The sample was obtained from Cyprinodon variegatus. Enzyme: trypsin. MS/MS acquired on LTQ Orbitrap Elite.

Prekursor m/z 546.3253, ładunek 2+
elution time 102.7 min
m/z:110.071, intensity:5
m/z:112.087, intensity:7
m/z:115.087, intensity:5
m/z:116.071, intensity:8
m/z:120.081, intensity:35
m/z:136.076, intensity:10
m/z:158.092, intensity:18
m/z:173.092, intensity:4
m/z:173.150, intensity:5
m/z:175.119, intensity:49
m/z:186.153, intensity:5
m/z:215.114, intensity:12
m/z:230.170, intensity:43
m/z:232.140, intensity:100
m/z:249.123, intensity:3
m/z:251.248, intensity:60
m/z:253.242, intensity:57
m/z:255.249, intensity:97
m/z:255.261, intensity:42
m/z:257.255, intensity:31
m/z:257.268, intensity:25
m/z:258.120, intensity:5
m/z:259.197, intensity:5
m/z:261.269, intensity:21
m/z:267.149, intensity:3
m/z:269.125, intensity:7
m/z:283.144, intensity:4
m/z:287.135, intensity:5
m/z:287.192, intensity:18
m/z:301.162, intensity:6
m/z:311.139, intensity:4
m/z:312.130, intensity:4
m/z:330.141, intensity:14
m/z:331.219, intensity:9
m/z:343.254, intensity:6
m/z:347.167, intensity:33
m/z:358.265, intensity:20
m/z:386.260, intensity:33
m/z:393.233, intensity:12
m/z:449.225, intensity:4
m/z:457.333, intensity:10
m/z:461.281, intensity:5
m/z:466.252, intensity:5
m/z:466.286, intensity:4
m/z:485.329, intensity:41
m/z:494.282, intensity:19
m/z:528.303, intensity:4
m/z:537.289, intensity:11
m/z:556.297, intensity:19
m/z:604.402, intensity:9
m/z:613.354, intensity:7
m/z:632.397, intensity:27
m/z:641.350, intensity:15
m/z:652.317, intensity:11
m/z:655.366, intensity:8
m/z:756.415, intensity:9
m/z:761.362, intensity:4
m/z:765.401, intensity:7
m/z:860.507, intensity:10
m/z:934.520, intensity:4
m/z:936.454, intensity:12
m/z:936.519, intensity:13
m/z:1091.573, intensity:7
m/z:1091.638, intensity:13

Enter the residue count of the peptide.
Number of residues: 8.

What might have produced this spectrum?
(+229.16)-GVVFIN(+0.98)GR
Conf.: confident, 99%
Alternatives: none in contention

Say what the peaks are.
y1	175.119
y2	232.140
y3	347.167
b1	287.192
b2	386.260
b3	485.329
b4	632.397
b6	860.507
y1-NH3	158.092
y2-NH3	215.114
y3-NH3	330.141
a1	259.197
a2	358.265
a3	457.333
a4	604.402
precursor	1091.638
imm R-NH3	112.087
imm F	120.081
intact tag	230.170